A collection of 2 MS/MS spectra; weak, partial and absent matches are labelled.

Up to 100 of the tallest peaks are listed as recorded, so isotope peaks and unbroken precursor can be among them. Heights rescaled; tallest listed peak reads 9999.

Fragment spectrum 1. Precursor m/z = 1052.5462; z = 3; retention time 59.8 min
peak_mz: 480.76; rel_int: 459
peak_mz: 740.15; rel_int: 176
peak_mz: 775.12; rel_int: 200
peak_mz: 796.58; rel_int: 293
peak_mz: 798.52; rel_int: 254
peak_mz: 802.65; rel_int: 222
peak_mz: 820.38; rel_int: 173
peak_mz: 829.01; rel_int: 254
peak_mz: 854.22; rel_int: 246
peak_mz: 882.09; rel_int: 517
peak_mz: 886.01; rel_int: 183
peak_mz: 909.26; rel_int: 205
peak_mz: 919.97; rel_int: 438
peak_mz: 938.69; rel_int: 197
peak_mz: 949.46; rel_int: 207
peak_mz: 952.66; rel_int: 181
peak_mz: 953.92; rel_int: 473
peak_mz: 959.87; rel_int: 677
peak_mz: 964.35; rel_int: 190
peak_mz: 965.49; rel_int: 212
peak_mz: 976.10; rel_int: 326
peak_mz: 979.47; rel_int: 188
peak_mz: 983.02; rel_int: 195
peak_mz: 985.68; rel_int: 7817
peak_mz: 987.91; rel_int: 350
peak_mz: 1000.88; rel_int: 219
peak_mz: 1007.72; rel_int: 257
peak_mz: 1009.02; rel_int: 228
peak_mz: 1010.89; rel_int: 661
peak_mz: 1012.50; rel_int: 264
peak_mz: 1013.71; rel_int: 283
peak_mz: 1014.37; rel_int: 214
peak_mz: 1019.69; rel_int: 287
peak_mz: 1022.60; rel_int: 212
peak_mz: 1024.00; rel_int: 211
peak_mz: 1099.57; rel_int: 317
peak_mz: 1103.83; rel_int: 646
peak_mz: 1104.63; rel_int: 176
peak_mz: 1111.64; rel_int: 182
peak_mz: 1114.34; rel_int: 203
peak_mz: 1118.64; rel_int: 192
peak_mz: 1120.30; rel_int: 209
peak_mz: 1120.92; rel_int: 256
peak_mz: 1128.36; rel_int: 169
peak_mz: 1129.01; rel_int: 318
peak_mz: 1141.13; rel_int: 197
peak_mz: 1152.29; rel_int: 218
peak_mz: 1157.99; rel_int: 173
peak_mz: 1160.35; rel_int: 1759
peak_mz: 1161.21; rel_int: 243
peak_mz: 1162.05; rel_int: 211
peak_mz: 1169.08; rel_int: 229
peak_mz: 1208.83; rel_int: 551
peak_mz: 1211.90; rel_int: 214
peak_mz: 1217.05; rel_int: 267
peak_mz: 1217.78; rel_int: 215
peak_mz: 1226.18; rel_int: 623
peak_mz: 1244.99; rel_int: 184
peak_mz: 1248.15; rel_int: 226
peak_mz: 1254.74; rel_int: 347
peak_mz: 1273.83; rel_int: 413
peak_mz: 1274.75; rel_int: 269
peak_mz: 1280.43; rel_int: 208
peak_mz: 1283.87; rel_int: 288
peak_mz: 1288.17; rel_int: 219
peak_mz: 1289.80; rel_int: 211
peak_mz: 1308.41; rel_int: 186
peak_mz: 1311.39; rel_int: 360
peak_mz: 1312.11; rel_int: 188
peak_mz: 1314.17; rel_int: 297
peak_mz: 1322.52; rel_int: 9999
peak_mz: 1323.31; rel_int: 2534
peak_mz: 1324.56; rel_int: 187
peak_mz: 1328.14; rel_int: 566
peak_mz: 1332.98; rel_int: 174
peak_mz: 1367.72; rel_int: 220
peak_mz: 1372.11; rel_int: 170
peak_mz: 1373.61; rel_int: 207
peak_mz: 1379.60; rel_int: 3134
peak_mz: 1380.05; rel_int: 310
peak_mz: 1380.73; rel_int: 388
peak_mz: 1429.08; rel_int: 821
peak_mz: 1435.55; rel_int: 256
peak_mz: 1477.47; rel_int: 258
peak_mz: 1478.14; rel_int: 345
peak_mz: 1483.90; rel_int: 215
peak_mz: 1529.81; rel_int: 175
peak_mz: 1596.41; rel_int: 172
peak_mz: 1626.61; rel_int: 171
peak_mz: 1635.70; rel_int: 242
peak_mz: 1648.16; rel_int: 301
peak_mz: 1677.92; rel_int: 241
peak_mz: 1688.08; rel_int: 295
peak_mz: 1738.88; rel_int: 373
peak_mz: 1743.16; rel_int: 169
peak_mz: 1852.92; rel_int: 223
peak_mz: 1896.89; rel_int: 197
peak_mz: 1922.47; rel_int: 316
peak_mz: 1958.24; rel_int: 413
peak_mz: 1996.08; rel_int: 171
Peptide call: DSPVNPNILNWQALNYEIN[Deamidated]GYVVIRPR
Confidence: 75%
Other possibilities: DSPVNPNILNWQALN[Deamidated]YEINGYVVIRPR 15%
Fragment assignments under the best match: y22++ = 1322.52, y23++ = 1379.60, y19++ = 1160.35, y24++ = 1429.08, y18++ = 1103.83, y21++ = 1273.83, y25++ = 1477.47, y14++ = 854.22

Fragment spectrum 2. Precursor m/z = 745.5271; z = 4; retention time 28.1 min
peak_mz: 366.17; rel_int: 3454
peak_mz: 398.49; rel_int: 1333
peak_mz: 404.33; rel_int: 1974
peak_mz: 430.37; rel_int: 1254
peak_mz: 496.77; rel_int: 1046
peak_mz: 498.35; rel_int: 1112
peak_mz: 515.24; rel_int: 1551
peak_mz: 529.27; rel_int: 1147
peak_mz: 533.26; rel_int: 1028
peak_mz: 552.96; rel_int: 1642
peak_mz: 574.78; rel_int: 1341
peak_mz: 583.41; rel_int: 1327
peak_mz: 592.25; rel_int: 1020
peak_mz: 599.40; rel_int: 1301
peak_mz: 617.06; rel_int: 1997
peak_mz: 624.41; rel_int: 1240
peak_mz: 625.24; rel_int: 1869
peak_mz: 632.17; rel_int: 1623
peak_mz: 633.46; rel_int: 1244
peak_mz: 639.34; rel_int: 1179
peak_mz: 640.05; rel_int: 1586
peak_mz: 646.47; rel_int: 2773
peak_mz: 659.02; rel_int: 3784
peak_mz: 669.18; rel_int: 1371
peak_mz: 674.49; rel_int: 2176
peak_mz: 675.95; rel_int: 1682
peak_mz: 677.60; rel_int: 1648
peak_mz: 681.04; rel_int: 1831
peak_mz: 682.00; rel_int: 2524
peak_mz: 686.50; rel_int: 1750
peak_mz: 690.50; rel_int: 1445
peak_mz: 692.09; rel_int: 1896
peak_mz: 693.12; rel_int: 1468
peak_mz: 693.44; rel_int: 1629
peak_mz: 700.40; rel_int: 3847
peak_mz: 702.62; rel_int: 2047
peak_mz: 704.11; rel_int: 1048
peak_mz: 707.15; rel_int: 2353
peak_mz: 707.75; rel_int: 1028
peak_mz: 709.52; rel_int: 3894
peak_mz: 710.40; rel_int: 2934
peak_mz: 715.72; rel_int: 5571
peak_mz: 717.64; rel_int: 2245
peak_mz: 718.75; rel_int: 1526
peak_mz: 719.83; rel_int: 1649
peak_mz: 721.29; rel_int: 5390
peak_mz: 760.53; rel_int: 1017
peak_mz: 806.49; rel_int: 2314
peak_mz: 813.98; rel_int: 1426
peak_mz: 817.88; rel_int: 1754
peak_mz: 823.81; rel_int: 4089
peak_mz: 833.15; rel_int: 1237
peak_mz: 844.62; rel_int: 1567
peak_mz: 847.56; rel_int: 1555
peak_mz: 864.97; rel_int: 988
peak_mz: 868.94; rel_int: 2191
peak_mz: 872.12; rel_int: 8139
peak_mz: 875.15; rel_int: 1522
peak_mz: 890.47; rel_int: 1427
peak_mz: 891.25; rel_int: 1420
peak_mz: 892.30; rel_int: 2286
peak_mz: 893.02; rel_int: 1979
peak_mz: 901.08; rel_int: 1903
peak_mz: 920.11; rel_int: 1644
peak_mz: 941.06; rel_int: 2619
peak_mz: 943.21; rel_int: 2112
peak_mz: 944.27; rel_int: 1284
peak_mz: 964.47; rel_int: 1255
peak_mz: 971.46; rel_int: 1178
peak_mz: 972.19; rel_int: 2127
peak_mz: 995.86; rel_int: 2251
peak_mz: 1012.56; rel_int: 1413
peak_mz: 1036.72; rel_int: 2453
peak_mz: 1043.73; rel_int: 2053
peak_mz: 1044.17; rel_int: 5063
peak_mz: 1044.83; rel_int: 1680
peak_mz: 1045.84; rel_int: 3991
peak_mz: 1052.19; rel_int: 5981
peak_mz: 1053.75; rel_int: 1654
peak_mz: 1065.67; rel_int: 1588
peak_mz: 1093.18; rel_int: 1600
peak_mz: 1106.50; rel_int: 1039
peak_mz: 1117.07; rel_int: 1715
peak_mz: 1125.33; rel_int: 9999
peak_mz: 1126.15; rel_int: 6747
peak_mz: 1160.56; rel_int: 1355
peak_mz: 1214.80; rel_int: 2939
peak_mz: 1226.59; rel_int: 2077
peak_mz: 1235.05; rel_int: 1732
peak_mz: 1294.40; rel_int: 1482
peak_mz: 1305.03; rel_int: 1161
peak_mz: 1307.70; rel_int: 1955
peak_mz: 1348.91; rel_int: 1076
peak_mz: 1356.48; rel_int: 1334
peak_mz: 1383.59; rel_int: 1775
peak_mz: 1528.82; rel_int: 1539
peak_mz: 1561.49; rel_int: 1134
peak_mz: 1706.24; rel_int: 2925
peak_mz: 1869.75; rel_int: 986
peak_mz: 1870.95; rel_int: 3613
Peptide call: unidentified

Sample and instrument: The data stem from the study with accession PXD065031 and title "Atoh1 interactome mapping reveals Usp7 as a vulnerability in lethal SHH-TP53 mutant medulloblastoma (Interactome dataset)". The analysed material came from Mus musculus. Conditions of this sample: material: SHH medulloblastoma tumor; health: SHH medulloblastoma; extract: Flag/HA tandem affinity purification, on-bead trypsin digest. The peptides come from proteins digested with trypsin. Tandem mass spectra were obtained on LTQ Orbitrap Velos by means of CID fragmentation. Fragment tolerance: 0.5 m/z.